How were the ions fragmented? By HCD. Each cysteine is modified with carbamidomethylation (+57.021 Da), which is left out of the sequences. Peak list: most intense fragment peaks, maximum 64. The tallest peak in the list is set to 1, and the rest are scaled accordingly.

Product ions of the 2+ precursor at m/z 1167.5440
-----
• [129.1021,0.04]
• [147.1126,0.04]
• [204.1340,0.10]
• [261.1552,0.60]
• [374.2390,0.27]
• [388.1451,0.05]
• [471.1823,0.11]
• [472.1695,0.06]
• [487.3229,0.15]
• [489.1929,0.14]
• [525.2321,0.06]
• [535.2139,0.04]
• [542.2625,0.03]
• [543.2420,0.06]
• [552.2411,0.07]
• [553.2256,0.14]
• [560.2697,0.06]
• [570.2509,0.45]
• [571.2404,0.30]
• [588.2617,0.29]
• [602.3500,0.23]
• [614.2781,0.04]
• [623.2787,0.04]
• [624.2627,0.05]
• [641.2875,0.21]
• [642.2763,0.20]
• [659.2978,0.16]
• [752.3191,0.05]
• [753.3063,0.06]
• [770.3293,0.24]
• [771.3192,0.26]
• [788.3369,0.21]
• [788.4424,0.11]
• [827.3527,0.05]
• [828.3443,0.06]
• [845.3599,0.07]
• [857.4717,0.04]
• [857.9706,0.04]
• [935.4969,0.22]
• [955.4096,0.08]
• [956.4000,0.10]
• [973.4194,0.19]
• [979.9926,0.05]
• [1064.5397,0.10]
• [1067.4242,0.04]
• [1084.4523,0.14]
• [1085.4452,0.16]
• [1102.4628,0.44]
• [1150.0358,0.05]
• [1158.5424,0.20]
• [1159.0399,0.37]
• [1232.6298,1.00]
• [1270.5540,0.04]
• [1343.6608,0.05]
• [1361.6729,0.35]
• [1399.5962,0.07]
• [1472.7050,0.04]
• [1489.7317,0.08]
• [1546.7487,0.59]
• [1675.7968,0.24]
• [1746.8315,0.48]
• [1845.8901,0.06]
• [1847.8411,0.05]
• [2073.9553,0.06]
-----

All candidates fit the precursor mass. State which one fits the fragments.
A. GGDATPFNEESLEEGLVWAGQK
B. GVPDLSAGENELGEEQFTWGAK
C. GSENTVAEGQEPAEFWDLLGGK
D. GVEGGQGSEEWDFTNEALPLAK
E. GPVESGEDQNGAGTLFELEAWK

Option: C; peptide: GSENTVAEGQEPAEFWDLLGGK.

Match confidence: very strong, 99%
Fragment assignments: y11+ 1232.6298 | y3+ 261.1552 | y14+ 1546.7487 | y16+ 1746.8315 | b6-H2O+ 570.2509 | b11+ 1102.4628 | parent-NH3++ 1159.0399 | y12+ 1361.6729 | b6-NH3+ 571.2404 | b6+ 588.2617 | y4+ 374.2390 | b8-NH3+ 771.3192 | b8-H2O+ 770.3293 | y15+ 1675.7968 | y6+ 602.3500 | y8+ 935.4969 | b7-H2O+ 641.2875 | b8+ 788.3369 | parent-H2O++ 1158.5424 | b7-NH3+ 642.2763 | b10+ 973.4194 | b11-NH3+ 1085.4452 | b7+ 659.2978 | y5+ 487.3229 | b11-H2O+ 1084.4523 | b5+ 489.1929 | b5-H2O+ 471.1823 | y2+ 204.1340 | y9+ 1064.5397 | b10-NH3+ 956.4000 | b10-H2O+ 955.4096 | y13+ 1489.7317 | b9+ 845.3599 | b14+ 1399.5962 | y17+ 1845.8901 | b5-NH3+ 472.1695 | a6+ 560.2697 | b9-H2O+ 827.3527 | b4+ 388.1451 | y12-H2O+ 1343.6608 | y13-NH3+ 1472.7050 | y1+ 147.1126 | b13+ 1270.5540 | y1-H2O+ 129.1021